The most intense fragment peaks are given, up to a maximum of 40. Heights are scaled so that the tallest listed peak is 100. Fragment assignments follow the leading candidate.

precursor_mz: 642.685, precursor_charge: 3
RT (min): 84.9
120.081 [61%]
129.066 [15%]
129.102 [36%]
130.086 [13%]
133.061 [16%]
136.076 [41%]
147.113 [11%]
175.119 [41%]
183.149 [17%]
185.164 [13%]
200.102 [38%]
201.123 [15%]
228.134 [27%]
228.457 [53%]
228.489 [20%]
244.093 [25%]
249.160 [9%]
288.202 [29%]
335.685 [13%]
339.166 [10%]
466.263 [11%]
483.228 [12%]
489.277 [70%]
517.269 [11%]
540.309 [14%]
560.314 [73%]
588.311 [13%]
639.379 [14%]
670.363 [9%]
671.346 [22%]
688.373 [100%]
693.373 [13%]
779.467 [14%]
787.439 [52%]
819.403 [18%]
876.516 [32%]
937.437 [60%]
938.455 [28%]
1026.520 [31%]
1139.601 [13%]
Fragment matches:
  147.113 y1 +K
  466.263 y4 +YGV
  779.467 y7 +SLL
  876.516 y8 +P
  483.228 b3 +YRY
  693.373 b5 +PL
  937.437 b7 +ED
  129.102 y1-H2O
  130.086 y1-NH3
  136.076 immonium Y
Shortlist:
- YRYPLEDLPSLLYGVK | probable
PTMs: none | Formula: C92H140N20O25 | Share of listed intensity explained: 22% | Bond coverage: 7 of 15 | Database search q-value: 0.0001

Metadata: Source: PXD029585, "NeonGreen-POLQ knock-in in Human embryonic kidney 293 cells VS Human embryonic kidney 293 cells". Sample species: Homo sapiens. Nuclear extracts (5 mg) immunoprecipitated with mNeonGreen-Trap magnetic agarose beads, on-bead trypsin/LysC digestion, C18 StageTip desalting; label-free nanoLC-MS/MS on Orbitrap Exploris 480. Experimental condition: strain: HEK-293T; material: nuclear extract; extract: mNeonGreen-Trap immunoprecipitation. Digestion was done with trypsin. Acquisition: HCD on Orbitrap Exploris 480.